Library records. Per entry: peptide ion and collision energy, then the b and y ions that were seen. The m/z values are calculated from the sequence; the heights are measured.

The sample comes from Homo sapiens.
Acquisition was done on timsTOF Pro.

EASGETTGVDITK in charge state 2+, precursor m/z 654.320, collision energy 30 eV
-----
(248.160,45) [y2]
(345.140,50) [b4]
(361.245,74) [y3]
(474.183,67) [b5]
(476.271,85) [y4]
(575.231,45) [b6]
(575.340,55) [y5]
(632.361,81) [y6]
(676.278,65) [b7]
(733.409,89) [y7]
(834.457,100) [y8]
(963.499,53) [y9]
(1020.521,59) [y10]
(1107.553,22) [y11]
(1178.590,25) [y12]
-----

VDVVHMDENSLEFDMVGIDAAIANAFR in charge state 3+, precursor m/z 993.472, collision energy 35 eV
-----
(322.187,20) [y2]
(393.224,21) [y3]
(507.267,46) [y4]
(550.298,28) [b5]
(563.745,45) [b10 2+]
(578.305,22) [y5]
(609.336,33) [y12 2+]
(620.287,49) [b11 2+]
(674.856,40) [y13 2+]
(681.339,18) [b6]
(684.809,22) [b12 2+]
(691.389,30) [y6]
(762.426,33) [y7]
(815.856,100) [b14 2+]
(833.463,24) [y8]
(881.377,18) [b15 2+]
(930.911,25) [b16 2+]
(948.490,26) [y9]
(959.422,21) [b17 2+]
(1015.964,44) [b18 2+]
(1061.574,28) [y10]
(1073.477,31) [b19 2+]
(1108.996,34) [b20 2+]
(1118.595,16) [y11]
(1144.514,39) [b21 2+]
(1201.056,31) [b22 2+]
(1217.664,51) [y12]
(1239.567,25) [b11]
(1368.610,3) [b12]
-----

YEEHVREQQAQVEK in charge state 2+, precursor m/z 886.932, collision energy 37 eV
-----
(276.155,40) [y2]
(375.224,100) [y3]
(559.215,44) [b4]
(574.320,58) [y5]
(702.378,44) [y6]
(814.384,59) [b6]
(1270.581,22) [b10]
-----

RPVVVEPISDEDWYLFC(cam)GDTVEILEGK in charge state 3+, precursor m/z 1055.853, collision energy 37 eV
-----
(333.177,65) [y3]
(446.261,51) [y4]
(559.345,49) [y5]
(680.409,28) [b6]
(688.388,43) [y6]
(890.546,32) [b8]
(1060.552,100) [y10]
(1481.713,14) [b25 2+]
-----

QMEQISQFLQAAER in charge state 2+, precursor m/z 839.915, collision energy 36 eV
-----
(260.106,24) [b2]
(304.162,31) [y2]
(375.199,45) [y3]
(389.149,42) [b3]
(446.236,91) [y4]
(517.208,28) [b4]
(574.294,100) [y5]
(630.292,93) [b5]
(687.378,79) [y6]
(717.324,46) [b6]
(834.447,86) [y7]
(845.382,20) [b7]
(962.505,58) [y8]
(992.451,28) [b8]
(1049.537,91) [y9]
(1105.535,26) [b9]
(1162.621,30) [y10]
(1233.593,15) [b10]
(1290.680,18) [y11]
(1304.630,9) [b11]
(1375.667,13) [b12]
(1419.723,26) [y12]
-----

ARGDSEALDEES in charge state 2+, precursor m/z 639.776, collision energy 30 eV
-----
(364.135,36) [y3]
(479.162,12) [y4]
(487.226,14) [b5]
(592.246,18) [y5]
(616.269,46) [b6]
(663.283,27) [y6]
(687.306,30) [b7]
(800.390,100) [b8]
(915.417,66) [b9]
(1044.459,46) [b10]
(1173.502,27) [b11]
-----

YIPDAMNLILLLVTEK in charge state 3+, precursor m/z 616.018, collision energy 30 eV
-----
(277.155,79) [b2]
(377.203,68) [y3]
(476.271,28) [y4]
(560.271,33) [b5]
(589.356,5) [y5]
(691.312,54) [b6]
(702.440,65) [y6]
(785.450,100) [y14 2+]
(805.355,39) [b7]
(815.524,62) [y7]
(918.439,28) [b8]
(928.608,27) [y8]
(1031.523,23) [b9]
(1041.692,24) [y9]
(1144.607,19) [b10]
(1155.735,59) [y10]
(1286.775,21) [y11]
-----